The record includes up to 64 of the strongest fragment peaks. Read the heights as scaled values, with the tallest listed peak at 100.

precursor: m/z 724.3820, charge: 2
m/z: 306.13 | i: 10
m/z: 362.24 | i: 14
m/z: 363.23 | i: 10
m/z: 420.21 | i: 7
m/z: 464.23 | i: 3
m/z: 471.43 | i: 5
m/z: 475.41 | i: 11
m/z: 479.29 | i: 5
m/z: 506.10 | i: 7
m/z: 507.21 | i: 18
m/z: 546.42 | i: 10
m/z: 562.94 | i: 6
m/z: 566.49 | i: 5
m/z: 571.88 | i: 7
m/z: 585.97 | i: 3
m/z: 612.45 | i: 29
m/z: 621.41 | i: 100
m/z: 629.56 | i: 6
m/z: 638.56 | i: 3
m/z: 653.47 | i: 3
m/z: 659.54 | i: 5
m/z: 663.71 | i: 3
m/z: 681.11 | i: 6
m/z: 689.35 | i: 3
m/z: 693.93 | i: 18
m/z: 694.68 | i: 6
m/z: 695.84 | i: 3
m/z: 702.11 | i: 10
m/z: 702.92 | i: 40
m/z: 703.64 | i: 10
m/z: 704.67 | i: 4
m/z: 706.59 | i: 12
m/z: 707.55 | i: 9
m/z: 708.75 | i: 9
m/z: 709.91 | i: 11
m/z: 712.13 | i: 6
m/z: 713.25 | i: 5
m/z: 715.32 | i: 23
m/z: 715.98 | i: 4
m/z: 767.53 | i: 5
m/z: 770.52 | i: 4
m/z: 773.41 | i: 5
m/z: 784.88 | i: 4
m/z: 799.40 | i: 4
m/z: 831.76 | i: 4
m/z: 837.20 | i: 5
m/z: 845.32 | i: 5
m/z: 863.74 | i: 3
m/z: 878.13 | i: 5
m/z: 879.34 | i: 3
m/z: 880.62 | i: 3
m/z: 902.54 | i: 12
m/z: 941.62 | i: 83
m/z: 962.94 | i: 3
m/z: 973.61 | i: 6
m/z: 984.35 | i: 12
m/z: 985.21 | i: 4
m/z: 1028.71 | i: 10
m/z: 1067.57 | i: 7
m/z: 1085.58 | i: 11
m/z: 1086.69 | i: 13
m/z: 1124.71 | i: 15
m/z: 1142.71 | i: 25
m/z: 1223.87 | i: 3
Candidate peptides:
1. (carb)-YVGGSPANIAIGSAK (90%)
PTMs: carbamylation on the N-terminus; Formula: C63H102N18O21; Monoisotopic mass: 1446.7467 Da; Mass error: +1.9 ppm; Explained intensity: 61%; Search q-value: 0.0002; Protein match: 5-dehydro-2-deoxygluconokinase (iolC, P42414); Residues: 41-55
Assigned peaks: 306.13 b2; 362.24 y4; 363.23 b3; 420.21 b4; 471.43 y10++; 475.41 y5; 479.29 a5; 507.21 b5; 546.42 y6; 571.88 y13++; 612.45 y14-H2O++; 621.41 y14++; 659.54 y7; 715.32 precursor-H2O++; 902.54 b9; 941.62 y10; 973.61 b10; 1028.71 y11; 1067.57 y12-H2O; 1085.58 y12; 1086.69 b11; 1124.71 y13-H2O; 1142.71 y13

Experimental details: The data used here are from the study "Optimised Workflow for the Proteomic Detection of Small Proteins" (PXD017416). The biological material was derived from Bacillus subtilis subsp. subtilis str. 168. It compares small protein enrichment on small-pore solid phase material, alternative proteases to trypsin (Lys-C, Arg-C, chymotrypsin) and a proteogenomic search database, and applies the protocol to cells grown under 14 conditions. Sample conditions: strain: 168 trp+; material: cells; extract: Lys-C digest; method: LTQ Orbitrap Elite, CID. The protease here was trypsin. These are CID spectra. Fragment tolerance: 0.5 m/z.